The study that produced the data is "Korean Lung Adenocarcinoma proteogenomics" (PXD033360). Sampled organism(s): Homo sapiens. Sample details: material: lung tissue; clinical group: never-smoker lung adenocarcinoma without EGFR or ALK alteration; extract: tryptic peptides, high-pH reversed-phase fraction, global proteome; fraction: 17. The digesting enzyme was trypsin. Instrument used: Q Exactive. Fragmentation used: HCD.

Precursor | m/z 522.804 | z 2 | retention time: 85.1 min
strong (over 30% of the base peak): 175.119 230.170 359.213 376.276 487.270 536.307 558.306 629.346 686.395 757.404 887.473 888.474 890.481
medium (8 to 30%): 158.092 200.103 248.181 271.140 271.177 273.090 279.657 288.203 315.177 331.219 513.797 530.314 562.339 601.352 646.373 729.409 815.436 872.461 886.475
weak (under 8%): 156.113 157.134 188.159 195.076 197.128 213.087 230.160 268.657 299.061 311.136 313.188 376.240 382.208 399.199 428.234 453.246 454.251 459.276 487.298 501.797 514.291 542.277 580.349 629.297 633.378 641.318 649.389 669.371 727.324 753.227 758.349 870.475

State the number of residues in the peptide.
7 residues long.

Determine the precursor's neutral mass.
Computed: 1043.593 Da. Method: (m/z − 1.00728) × 2.

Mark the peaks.
m/z 158.09: y1-NH3
m/z 175.12: y1
m/z 200.10: int(QA)
m/z 230.17: intact tag
m/z 271.14: int(QAA)
m/z 271.18: y2-NH3
m/z 288.20: y2
m/z 313.19: int(AQI)
m/z 331.22: a1
m/z 359.21: b1
m/z 399.20: int(QAAQ)
m/z 459.28: a2
m/z 487.27: b2
m/z 487.30: y4
m/z 513.80: prec-H2O^2
m/z 514.29: prec-NH3^2
m/z 530.31: a3
m/z 558.31: b3
m/z 601.35: a4
m/z 629.35: b4
m/z 669.37: y6-NH3
m/z 686.40: y6
m/z 729.41: a5
m/z 757.40: b5

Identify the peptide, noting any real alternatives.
{"[TMT6plex]-EQAAQIR": "90%", "[TMT6plex]-EQAAQLR": "5%"}
These differ only by I and L, which have the same mass.

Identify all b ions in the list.
b1, b2, b3, b4 and b5.

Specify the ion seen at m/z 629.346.
Identity of m/z 629.346: b4 - the first 4 residues (EQAA), charge 1+.

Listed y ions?
y1, y2, y4 and y6.